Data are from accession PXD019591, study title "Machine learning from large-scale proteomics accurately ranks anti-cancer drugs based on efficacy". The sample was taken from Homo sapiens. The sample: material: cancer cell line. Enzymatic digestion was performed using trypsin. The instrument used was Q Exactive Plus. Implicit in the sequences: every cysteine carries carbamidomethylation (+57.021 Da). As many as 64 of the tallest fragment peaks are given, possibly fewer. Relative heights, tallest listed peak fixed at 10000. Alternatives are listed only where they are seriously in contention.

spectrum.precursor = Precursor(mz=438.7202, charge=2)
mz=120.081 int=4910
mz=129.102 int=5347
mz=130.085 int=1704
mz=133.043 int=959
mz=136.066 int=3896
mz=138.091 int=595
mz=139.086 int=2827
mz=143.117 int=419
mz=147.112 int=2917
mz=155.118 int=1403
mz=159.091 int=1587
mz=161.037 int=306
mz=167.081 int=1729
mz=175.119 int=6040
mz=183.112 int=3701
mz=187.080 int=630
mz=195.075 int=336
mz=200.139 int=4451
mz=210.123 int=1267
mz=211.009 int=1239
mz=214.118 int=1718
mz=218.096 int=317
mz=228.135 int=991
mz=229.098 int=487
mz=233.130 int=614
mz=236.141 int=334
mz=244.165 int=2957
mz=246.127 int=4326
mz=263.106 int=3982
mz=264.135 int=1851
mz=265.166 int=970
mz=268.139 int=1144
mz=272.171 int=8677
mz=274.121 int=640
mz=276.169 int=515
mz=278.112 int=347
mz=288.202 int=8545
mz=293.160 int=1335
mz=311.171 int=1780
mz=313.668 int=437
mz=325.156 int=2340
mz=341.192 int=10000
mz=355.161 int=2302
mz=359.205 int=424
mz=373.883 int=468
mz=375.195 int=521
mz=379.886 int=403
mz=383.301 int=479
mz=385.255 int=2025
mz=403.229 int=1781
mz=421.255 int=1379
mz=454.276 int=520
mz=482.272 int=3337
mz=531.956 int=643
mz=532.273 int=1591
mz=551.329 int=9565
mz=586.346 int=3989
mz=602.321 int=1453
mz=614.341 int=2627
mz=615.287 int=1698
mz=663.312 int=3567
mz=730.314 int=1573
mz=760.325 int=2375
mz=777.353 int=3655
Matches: {"VNPPT[+79.9663]LR": "high, 98%"}
PTMs: phosphorylation on T5 | Precursor error: -0.9 ppm | Backbone bonds with an ion: 4 of 6 | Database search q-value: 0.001 | Source protein: Inverted formin-2 (INF2, Q27J81) | Location: 557-563 | Order not fixed by the main ion series: V1-N2, P4-T5
Ion assignments:
  175.119 y1+
  288.202 y2+
  214.118 b2+
  311.171 b3+
  293.160 b3-H2O+